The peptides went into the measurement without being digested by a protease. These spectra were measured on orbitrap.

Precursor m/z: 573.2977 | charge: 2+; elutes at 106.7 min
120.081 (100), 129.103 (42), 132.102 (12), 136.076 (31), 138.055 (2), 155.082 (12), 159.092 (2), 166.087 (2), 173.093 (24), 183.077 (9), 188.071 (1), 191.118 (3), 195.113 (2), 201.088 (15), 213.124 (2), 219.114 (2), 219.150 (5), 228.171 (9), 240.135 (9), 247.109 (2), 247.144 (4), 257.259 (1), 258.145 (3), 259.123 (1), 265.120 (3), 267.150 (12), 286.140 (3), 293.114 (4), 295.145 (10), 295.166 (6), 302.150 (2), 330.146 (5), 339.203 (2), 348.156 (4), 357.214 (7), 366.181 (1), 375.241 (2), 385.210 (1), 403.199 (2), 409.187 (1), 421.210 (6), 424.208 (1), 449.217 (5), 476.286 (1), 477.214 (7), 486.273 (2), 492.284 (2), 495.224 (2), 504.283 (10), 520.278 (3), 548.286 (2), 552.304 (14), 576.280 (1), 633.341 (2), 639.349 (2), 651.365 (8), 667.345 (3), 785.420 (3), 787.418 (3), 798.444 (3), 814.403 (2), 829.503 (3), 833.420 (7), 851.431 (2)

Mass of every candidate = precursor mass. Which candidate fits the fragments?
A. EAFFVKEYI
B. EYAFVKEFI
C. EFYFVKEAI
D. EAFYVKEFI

A fits best.

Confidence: 0.99
Marked peaks: 120.081 (immonium F); 132.102 (y1); 136.076 (immonium Y); 173.093 (a2); 183.077 (b2-18); 191.118 (int. AF-28); 201.088 (b2); 219.114 (int. AF); 219.150 (int. FV-28); 228.171 (int. VK); 240.135 (int. KE-18); 247.144 (int. FV); 258.145 (int. KE); 265.120 (int. EY-28); 267.150 (int. FF-28); 293.114 (int. EY); 295.145 (int. FF); 295.166 (y2); 330.146 (b3-18); 339.203 (int. VKE-18); 348.156 (b3); 357.214 (int. VKE); 366.181 (int. AFF); 375.241 (int. FVK); 403.199 (int. KEY-18); 421.210 (int. KEY); 424.208 (y3); 477.214 (b4-18); 495.224 (b4); 504.283 (int. FVKE); 520.278 (int. VKEY); 552.304 (y4); 576.280 (b5-18); 798.444 (y6); 833.420 (b7-18); 851.431 (b7)